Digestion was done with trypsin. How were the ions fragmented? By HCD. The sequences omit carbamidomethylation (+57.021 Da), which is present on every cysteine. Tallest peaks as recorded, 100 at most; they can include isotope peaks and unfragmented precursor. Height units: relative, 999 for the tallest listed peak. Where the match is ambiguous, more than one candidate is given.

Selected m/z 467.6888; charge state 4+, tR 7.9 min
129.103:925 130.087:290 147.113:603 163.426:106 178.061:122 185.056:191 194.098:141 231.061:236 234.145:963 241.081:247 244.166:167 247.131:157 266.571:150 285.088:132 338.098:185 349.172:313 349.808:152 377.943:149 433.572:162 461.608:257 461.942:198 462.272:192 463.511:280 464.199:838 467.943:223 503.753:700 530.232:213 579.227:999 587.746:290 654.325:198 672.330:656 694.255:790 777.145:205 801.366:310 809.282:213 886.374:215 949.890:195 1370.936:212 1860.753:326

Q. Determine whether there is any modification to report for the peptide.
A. No modification to report.

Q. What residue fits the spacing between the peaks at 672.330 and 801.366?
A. Spacing 129.036 -> glutamate (E), residue mass 129.043.

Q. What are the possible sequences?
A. RKEEEEEEDDDDDSK
Probability: 0.99

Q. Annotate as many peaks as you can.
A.
| m/z | ion |
|---|---|
| 129.103 | y1-H2O |
| 130.087 | y1-NH3 |
| 147.113 | y1 |
| 231.061 | int DD |
| 234.145 | y2 |
| 349.172 | y3 |
| 464.199 | y4 |
| 530.232 | b8++ |
| 579.227 | y5 |
| 587.746 | b9++ |
| 654.325 | b5-H2O |
| 672.330 | b5 |
| 694.255 | y6 |
| 801.366 | b6 |
| 809.282 | y7 |